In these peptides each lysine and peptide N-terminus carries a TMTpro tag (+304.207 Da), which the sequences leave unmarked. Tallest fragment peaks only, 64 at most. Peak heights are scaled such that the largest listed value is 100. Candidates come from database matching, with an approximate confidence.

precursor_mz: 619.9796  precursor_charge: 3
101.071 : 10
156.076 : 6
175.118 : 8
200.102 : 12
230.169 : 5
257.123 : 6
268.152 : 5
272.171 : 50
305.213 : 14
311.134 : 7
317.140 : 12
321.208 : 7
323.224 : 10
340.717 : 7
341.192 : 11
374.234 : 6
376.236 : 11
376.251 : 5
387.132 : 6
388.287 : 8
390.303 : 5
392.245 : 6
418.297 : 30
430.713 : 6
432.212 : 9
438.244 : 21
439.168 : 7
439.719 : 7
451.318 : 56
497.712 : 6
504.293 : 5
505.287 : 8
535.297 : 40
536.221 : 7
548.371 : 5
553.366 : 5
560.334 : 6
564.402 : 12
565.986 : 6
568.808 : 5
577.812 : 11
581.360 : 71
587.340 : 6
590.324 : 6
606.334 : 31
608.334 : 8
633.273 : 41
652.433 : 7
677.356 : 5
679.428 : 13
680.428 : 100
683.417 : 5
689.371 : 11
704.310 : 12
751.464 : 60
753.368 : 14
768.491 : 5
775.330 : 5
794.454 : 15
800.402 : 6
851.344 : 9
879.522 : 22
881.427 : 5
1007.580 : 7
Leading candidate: LYVAQQM[Oxidation]APPS[Phospho]PR - 0.99
Modified residues: oxidation on M7 and phosphorylation on S11
Chemical formula: C73[13C]7H130N19[15N]2O25PS
Error: -0.6 ppm
Explained intensity: 66%
Bonds covered: 12 of 12
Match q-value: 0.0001
Matched peaks: 101.07: Q immonium; 175.12: y(1); 200.10: int. AQ; 257.12: int. QQ; 268.15: y(5)-H3PO4++; 272.17: y(2); 305.21: tag ion; 317.14: y(5)++; 341.19: y(3)-H3PO4; 390.30: a(1); 418.30: b(1); 438.24: y(4)-H3PO4; 439.17: y(3); 535.30: y(5)-H3PO4; 536.22: y(4); 553.37: a(2); 581.36: b(2); 606.33: y(6)-H3PO4; 633.27: y(5); 652.43: a(3); 680.43: b(3); 704.31: y(6); 751.46: b(4); 753.37: y(7)-H3PO4; 851.34: y(7); 879.52: b(5); 881.43: y(8)-H3PO4; 1007.58: b(6)

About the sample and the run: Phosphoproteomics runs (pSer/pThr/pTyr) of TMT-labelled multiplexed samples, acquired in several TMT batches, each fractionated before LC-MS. Recorded for this sample: fraction: 1. Protease used: trypsin. Peptides were fragmented with HCD.